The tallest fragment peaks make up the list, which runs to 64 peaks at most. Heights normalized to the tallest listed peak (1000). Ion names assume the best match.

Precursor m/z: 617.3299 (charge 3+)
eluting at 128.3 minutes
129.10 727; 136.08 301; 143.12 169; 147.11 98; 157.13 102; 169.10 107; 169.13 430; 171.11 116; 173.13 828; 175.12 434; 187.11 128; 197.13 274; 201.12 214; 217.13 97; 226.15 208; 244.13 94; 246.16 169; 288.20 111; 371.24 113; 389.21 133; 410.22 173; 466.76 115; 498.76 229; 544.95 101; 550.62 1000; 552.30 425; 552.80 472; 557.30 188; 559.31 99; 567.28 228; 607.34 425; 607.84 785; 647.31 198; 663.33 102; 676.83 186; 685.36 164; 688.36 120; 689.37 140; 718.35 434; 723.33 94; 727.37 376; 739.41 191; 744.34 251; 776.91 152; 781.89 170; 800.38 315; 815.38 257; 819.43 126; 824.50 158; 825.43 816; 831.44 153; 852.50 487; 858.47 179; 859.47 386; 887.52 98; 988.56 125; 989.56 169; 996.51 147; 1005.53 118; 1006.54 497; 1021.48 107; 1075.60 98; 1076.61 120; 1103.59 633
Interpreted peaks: 175.12 [y1 +R]; 246.16 [y2 +A]; 647.31 [y6]; 718.35 [y7 +A]; 831.44 [y8 +L]; 663.33 [y12++]; 727.37 [y13++ +K]; 776.91 [y14++ +V]; 825.43 [y15++ +P]; 550.62 [y15+++]; 201.12 [b2 +SI]; 173.13 [a2]
Proposed sequence: SIPVKDIEHLANTGEAR
Certainty: high, 99%
Competing matches: none
Chemical formula: C79H132N24O27 | Theoretical neutral mass: 1848.9694 Da | Precursor error: -0.8 ppm | Intensity explained: 29% | Bond coverage: 9 of 16 | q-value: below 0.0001 | Precursor neutral mass: 1848.968 Da | Residues whose order the peaks leave open: S1-I2, D6-H9, N12-E15

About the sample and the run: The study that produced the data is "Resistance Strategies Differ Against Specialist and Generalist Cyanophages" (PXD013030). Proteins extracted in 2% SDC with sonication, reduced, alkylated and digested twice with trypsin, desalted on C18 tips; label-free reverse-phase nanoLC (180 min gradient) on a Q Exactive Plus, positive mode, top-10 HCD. Experimental condition: organism: Synechococcus; treatment: cyanophage infection. Proteolytic enzyme: trypsin. Fragmented by HCD.